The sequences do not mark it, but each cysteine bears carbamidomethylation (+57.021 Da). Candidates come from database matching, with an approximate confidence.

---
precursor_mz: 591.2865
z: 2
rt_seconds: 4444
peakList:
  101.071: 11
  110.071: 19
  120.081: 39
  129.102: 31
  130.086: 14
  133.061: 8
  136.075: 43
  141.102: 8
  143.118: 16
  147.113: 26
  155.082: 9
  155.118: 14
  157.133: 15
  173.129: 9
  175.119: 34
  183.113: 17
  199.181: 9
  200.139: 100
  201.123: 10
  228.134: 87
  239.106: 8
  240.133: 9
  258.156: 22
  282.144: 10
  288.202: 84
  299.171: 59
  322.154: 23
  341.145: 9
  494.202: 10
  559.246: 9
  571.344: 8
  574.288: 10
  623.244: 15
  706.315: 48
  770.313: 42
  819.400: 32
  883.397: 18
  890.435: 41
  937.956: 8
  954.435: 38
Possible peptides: {"NLALFEGDM[+15.9949]R": "very strong"}
Formula: C50H80N14O17S
Theoretical neutral mass: 1180.5547 Da
Matched intensity: 61%
Backbone bonds with an ion: 7 of 9
Protein match: DNA-directed RNA polymerase subunit beta'' (rpoC2, P56764)
Stretches of unproven order: N1-L2, G7-D8
Peak assignments: {"y1": 175.119, "y2": 322.154, "y4": 494.202, "y5": 623.244, "y6": 770.313, "y7": 883.397, "y8": 954.435, "b2": 228.134, "b3": 299.171, "y2-CH4SO": 258.156, "y5-CH4SO": 559.246, "y6-CH4SO": 706.315, "y7-CH4SO": 819.400, "y8-CH4SO": 890.435, "b3-NH3": 282.144, "a2": 200.139, "Imm-F": 120.081}

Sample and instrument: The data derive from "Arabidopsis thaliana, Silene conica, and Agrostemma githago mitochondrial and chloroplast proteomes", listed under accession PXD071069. The sample: organism: Arabidopsis thaliana; strain: Col-0; material: purified chloroplasts from rosette leaves; time: about 9 weeks after sowing; medium: potting mix, short day (10 h light); extract: PreOmics iST lysis, S-trap tryptic digest. Digestion protease: trypsin. Acquisition details: instrument Q Exactive HF, fragmentation HCD.